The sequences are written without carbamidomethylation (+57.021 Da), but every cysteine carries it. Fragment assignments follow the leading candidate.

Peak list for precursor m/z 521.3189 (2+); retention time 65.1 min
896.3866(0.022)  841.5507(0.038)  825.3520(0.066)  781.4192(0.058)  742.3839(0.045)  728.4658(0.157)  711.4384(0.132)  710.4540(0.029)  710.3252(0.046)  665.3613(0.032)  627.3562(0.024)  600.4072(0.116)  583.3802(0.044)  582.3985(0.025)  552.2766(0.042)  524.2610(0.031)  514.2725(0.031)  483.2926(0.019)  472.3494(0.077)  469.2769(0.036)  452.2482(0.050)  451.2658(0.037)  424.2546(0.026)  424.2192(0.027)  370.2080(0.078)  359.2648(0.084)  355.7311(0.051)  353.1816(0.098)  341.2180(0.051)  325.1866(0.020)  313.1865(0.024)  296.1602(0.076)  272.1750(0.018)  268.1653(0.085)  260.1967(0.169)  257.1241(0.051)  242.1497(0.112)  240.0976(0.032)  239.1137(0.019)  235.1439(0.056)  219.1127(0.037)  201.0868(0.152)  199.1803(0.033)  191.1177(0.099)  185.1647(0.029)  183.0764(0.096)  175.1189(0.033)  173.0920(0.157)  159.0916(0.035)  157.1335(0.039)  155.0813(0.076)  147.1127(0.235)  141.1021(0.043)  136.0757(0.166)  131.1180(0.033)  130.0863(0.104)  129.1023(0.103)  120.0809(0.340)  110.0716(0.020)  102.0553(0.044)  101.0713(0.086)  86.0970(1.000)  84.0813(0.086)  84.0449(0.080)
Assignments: 84.0449 E-H2O immonium; 84.0813 K-NH3 immonium; 86.0970 L/I immonium; 101.0713 Q immonium; 102.0553 a1; 129.1023 y1-H2O; 130.0863 y1-NH3; 147.1127 y1; 173.0920 a2; 183.0764 b2-H2O; 201.0868 b2; 242.1497 IQ internal; 257.1241 QQ internal; 260.1967 y2; 296.1602 b3-H2O; 313.1865 AIQ internal; 341.2180 QLV internal; 359.2648 y3; 370.2080 IQQ internal; 424.2192 b4-H2O; 469.2769 QQLV internal; 472.3494 y4; 483.2926 IQQL internal; 552.2766 b5-H2O; 583.3802 y5-NH3; 600.4072 y5; 665.3613 b6-H2O; 711.4384 y6-NH3; 728.4658 y6; 841.5507 y7
Likeliest peptide: EAIQQLVIK - firm, 99%
Modifications: none
Theoretical neutral mass: 1040.6230 Da
Precursor error: +0.2 ppm
Share of listed intensity explained: 65%
Stretches of unproven order: E1-A2

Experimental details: The biological source of the sample is Dicentrarchus labrax. Sample details: material: liver; time: 85 days of feeding. The sample was digested using trypsin. MS/MS acquired on Q Exactive.